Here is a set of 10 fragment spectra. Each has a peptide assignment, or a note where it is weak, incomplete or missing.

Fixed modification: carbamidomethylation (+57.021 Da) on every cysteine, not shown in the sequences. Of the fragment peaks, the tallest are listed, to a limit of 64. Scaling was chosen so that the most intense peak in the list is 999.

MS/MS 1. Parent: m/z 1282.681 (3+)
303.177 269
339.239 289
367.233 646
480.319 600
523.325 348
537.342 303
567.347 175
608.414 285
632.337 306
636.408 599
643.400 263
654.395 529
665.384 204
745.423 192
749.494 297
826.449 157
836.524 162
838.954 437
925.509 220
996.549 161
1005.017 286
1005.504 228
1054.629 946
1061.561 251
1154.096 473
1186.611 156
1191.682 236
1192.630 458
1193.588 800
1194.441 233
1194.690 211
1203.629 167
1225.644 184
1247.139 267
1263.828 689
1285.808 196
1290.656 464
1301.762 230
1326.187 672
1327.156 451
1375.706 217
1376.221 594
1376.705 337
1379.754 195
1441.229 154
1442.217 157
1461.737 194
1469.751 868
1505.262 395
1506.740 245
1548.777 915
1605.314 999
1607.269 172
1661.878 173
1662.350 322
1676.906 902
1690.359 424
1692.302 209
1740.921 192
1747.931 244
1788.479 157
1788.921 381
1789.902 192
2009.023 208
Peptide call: LGVPVGILSAGMVASSVGQICTAPAETSHPVLLTVEQR picked at isotope +1
Confidence: 0.99
Alternatives: none close
Bonds covered: 26 of 37; Protein match: Fanconi anemia group A protein (FANCA, O15360)
Ions assigned: {"y31 2+": 1605.314, "y9": 1054.629, "y30 2+": 1548.777, "y15": 1676.906, "y28 2+": 1469.751, "y25 2+": 1326.187, "b4": 367.233, "internal-PVGIL": 480.319, "b7": 636.408, "y26 2+ M+1": 1376.221, "y21 2+": 1154.096, "y24 2+": 1290.656, "y35 3+": 1192.630, "y15 2+": 838.954, "y33 2+": 1690.359, "y29 2+": 1505.262, "b6": 523.325, "y26 2+ M+2": 1376.705, "y5": 632.337, "b8": 749.494, "a4": 339.239, "y18 2+": 1005.017, "a7": 608.414, "y2": 303.177, "y23 2+": 1247.139, "y19 2+": 1061.561, "y16": 1747.931, "y10": 1191.682, "y18 2+ M+1": 1005.504, "y26 2+": 1375.706, "b13": 1194.690, "y18": 2009.023, "y12": 1379.754, "y6": 745.423, "y36 3+": 1225.644, "internal-PVGILS": 567.347, "y32 2+": 1661.878, "y22 2+": 1203.629, "b9": 836.524, "y27 2+": 1441.229}

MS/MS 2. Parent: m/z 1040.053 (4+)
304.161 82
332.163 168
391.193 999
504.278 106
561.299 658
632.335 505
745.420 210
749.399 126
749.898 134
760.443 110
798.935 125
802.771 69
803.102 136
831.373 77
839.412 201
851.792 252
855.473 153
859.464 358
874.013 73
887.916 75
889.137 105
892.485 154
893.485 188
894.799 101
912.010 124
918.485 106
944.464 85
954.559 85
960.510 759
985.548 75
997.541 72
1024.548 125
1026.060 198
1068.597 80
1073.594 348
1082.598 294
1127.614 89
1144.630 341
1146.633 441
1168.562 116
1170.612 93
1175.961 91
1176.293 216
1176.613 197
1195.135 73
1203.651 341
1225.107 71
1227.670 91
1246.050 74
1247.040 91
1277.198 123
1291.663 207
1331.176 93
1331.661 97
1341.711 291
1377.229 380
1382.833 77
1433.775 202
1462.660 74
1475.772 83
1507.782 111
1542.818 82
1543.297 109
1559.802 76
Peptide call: IYEVVRPLVSLLHLNCSGLQNFEALM[Oxidation]ALTNLAGISER
Confidence: 0.99
Alternatives: none close
Bonds covered: 22 of 36; Protein match: Protein unc-45 homolog A (UNC45A, Q9H3U1)
Ions assigned: {"y3": 391.193, "y9": 960.510, "y5": 561.299, "y6": 632.335, "b20 2+": 1146.633, "b24 2+": 1377.229, "y8": 859.464, "y10": 1073.594, "y11": 1144.630, "b21 2+": 1203.651, "b19 2+": 1082.598, "b23 2+": 1341.711, "b22 3+": 851.792, "b31 3+ M+1": 1176.293, "y7": 745.420, "y12": 1291.663, "b25 2+": 1433.775, "b18 2+": 1026.060, "b31 3+ M+2": 1176.613, "internal-ALM[Oxidation]": 332.163, "b21 3+ M+1": 803.102, "b22 2+": 1277.198, "b6": 760.443, "b27 2+ M+1": 1543.297, "b24 3+": 918.485, "y4": 504.278, "b23 3+": 894.799, "y12-CH4SO": 1227.670, "b31 3+": 1175.961, "y11-NH3": 1127.614, "y14": 1475.772, "b27 2+": 1542.818, "y2": 304.161, "b12": 1382.833, "b15 2+": 874.013, "b21-NH3 2+": 1195.135, "b17 2+": 997.541, "b21 3+": 802.771}

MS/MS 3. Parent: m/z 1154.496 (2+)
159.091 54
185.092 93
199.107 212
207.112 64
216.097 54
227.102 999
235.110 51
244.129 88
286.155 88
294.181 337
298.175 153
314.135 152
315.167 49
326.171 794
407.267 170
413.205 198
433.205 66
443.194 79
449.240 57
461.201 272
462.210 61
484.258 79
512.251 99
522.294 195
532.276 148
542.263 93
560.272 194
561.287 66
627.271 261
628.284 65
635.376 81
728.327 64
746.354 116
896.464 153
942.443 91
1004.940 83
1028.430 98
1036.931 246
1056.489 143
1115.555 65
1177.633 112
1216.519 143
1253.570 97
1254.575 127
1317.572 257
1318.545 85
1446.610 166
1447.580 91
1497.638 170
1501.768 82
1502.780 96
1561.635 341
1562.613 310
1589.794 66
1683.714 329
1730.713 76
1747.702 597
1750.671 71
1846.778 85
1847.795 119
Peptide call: FSPEVWDETCNCM[Oxidation]LDIFK picked at isotope +1
Confidence: 0.99
Alternatives: none close
Bonds covered: 13 of 17; Protein match: Brefeldin A-inhibited guanine nucleotide-exchange protein 2 (ARFGEF2, Q9Y6D5)
Ions assigned: {"internal-PE": 227.102, "internal-PEV": 326.171, "y13": 1747.702, "y12": 1561.635, "y2": 294.181, "y13-CH4SO": 1683.714, "b4": 461.201, "internal-PEVWD": 627.271, "y10": 1317.572, "y16 2+": 1036.931, "internal-PE-CO": 199.107, "internal-SPEV": 413.205, "y4": 522.294, "b5": 560.272, "y3": 407.267, "y12-CH4SO": 1497.638, "y11": 1446.610, "internal-SPE": 314.135, "a5": 532.276, "y9": 1216.519, "y8": 1056.489, "y10-CH4SO M+1": 1254.575, "y14 M+1": 1847.795, "b6": 746.354, "internal-PEVW": 512.251, "y16-NH3 2+": 1028.430, "y10-CH4SO": 1253.570, "b5-H2O": 542.263, "internal-SP": 185.092, "y7": 942.443, "internal-VW": 286.155, "y14": 1846.778, "y16-CH4SO 2+": 1004.940, "y5": 635.376, "b4-H2O": 443.194, "y13-NH3": 1730.713, "a4": 433.205, "internal-PEVWD M+1": 628.284, "a2": 207.112, "b4 M+1": 462.210, "W immonium": 159.091, "b2": 235.110}

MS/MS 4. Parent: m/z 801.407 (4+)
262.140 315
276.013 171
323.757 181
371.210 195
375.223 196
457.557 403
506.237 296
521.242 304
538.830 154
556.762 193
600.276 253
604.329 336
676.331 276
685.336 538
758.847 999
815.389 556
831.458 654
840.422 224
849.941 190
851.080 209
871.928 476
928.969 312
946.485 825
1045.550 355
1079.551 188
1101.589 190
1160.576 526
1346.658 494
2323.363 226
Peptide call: NKDHGM[Oxidation]LSAAASLGM[Oxidation]ILLWDVDGGLTQIDK picked at isotope +1
Confidence: 0.99
Alternatives: none close
Bonds covered: 15 of 29; Protein match: 26S proteasome non-ATPase regulatory subunit 2 (PSMD2, Q13200)
Ions assigned: {"b15 2+": 758.847, "y9": 946.485, "y8": 831.458, "b16 2+": 815.389, "b14 2+": 685.336, "y11": 1160.576, "y12": 1346.658, "b17 2+": 871.928, "y10": 1045.550, "y5": 604.329, "y2": 262.140, "b10 2+": 521.242, "b15 3+": 506.237, "b14-H2O 2+": 676.331, "b12 2+": 600.276, "y3": 375.223, "b11 2+": 556.762}

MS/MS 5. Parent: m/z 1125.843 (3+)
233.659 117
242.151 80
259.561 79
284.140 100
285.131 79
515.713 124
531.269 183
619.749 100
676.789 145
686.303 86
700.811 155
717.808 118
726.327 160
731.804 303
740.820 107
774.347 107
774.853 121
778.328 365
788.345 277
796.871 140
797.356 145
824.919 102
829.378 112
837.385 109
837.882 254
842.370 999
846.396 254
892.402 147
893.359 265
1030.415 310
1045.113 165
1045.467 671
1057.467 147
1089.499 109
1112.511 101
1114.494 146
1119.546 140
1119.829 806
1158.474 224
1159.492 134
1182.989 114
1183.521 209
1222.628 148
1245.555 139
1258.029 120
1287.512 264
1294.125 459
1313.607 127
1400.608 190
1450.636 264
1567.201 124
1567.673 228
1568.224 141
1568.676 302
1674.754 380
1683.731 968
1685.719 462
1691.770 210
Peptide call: none found

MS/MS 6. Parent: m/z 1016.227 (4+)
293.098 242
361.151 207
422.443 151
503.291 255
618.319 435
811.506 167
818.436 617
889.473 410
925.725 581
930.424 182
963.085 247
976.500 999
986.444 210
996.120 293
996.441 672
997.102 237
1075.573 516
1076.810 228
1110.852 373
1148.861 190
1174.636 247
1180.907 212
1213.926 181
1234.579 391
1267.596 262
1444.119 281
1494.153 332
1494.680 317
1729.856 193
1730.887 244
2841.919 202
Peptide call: no peptide assigned

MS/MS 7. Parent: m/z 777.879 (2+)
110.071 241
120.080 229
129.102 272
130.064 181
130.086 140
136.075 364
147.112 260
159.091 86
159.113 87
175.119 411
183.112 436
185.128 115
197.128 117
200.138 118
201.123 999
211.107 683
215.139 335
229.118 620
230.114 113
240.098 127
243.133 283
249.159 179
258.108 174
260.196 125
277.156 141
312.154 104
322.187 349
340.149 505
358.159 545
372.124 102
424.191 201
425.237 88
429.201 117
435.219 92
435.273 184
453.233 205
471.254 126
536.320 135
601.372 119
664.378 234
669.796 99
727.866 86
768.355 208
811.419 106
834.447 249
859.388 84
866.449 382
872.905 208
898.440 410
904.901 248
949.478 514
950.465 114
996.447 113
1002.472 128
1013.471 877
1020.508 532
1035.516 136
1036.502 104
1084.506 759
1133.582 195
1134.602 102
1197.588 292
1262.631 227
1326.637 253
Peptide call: EVELADSM[Oxidation]QTLFR
Confidence: 0.99
Alternatives: none close
Bonds covered: 11 of 12; Protein match: Neurofibromin (NF1, P21359)
Ions assigned: {"a2": 201.123, "y8": 1013.471, "y9": 1084.506, "b2-H2O": 211.107, "b2": 229.118, "b3": 358.159, "y9-CH4SO": 1020.508, "y8-CH4SO": 949.478, "b3-H2O": 340.149, "y1": 175.119, "y7": 898.440, "y2": 322.187, "internal-TL": 215.139, "y10": 1197.588, "internal-EL": 243.133, "y11": 1326.637, "y7-CH4SO": 834.447, "y5": 664.378, "F immonium": 120.080, "y11-CH4SO": 1262.631, "b4-H2O": 453.233, "y10-CH4SO": 1133.582, "y3": 435.273, "y4": 536.320, "internal-TL-H2O": 197.128, "internal-ELAD": 429.201, "internal-LA": 185.128, "internal-QT": 230.114, "y8-NH3": 996.447, "y6": 811.419, "y10-CH4SO M+1": 1134.602}

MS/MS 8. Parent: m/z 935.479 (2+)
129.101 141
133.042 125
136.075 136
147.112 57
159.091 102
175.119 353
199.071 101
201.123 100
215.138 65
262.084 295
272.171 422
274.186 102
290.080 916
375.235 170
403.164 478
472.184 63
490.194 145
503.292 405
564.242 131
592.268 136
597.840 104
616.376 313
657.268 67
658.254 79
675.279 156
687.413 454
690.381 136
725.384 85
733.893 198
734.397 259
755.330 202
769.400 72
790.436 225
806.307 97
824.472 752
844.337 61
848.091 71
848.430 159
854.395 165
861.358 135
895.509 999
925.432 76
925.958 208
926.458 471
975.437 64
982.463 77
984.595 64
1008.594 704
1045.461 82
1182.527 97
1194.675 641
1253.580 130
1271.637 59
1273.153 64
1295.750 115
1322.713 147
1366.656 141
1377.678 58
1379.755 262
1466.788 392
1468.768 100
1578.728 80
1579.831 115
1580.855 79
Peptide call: CELSGQWLAHAIQTVR picked at isotope +1
Confidence: 0.99
Alternatives: none close
Bonds covered: 14 of 15; Protein match: Exocyst complex component 2 (EXOC2, Q96KP1)
Ions assigned: {"y8": 895.509, "b2": 290.080, "y7": 824.472, "y9": 1008.594, "y10": 1194.675, "b3": 403.164, "parent-NH3 2+": 926.458, "y6": 687.413, "y4": 503.292, "y13": 1466.788, "y1": 175.119, "y5": 616.376, "a2": 262.084, "y12": 1379.755, "y13 2+ M+1": 734.397, "y14 2+": 790.436, "parent-H2O 2+": 925.958, "y13 2+": 733.893, "y3": 375.235, "b6": 675.279, "y11": 1322.713, "b4": 490.194, "b12": 1366.656, "y12 2+": 690.381, "b7": 861.358, "b11": 1253.580, "a1": 133.042, "y10 2+": 597.840, "W immonium": 159.091, "y2": 274.186, "internal-LS": 201.123, "b10": 1182.527, "y13-NH3 2+": 725.384, "b9": 1045.461, "b14-NH3": 1578.728, "b6-NH3": 658.254, "b6-H2O": 657.268, "b4-H2O": 472.184, "b7-NH3": 844.337}

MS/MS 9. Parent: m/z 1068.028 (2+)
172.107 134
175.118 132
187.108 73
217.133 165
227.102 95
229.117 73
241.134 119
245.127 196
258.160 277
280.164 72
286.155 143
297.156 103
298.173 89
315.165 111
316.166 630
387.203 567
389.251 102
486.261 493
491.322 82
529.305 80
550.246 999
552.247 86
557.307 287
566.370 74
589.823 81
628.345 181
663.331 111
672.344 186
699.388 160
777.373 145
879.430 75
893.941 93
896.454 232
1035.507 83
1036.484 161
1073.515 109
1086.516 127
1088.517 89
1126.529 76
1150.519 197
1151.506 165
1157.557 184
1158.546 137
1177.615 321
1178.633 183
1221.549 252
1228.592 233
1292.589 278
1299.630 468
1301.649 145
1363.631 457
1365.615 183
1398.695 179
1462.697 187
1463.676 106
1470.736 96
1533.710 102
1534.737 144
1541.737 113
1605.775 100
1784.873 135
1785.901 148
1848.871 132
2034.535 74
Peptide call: WVPFAAVAAANCVNIPM[Oxidation]MR picked at isotope +1
Confidence: 0.50
Alternatives: WVPFAAVAAANCVNIPMM[Oxidation]R picked at isotope +1 (0.50)
These differ only in where the modification sits.
Protein match: Sideroflexin-2 (SFXN2, Q96NB2)
Ions assigned under the best match: {"y4": 550.246, "internal-PFA": 316.166, "internal-PFAA": 387.203, "y12-CH4SO": 1299.630, "y12": 1363.631, "internal-PFAAVA": 557.307, "y11": 1292.589, "a2": 258.160, "y10": 1221.549, "y11-CH4SO": 1228.592, "y9": 1150.519, "y13": 1462.697, "b6": 672.344, "y10-CH4SO": 1157.557, "y13-CH4SO": 1398.695, "y9 M+1": 1151.506, "y8": 1036.484, "y17-CH4SO M+1": 1785.901, "y6": 777.373, "b2": 286.155, "y10-CH4SO M+1": 1158.546, "y17-CH4SO": 1784.873, "y1": 175.118, "y17": 1848.871, "y9-CH4SO": 1086.516, "y5": 663.331}

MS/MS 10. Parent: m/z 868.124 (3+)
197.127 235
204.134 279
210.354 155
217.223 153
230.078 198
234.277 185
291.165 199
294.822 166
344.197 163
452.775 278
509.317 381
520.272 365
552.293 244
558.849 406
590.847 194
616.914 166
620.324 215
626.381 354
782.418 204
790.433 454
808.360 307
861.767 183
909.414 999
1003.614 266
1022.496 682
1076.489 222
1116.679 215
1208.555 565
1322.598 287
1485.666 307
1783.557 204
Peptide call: VPFAHKPLLLYNGELTCQTQSGK picked at isotope +1
Confidence: 0.99
Alternatives: none close
Bonds covered: 13 of 22; Protein match: WD repeat-containing protein 19 (WDR19, Q8NEZ3)
Ions assigned: {"y8": 909.414, "y9": 1022.496, "y11": 1208.555, "b14 2+": 790.433, "b10 2+": 558.849, "y5": 520.272, "y7": 808.360, "y13": 1485.666, "y12": 1322.598, "y2": 204.134, "b9": 1003.614, "b5": 552.293, "b2": 197.127, "y3": 291.165, "b3": 344.197}

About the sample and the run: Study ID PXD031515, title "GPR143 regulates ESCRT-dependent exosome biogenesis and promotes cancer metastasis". Species of origin: Homo sapiens. Instrument | Q Exactive.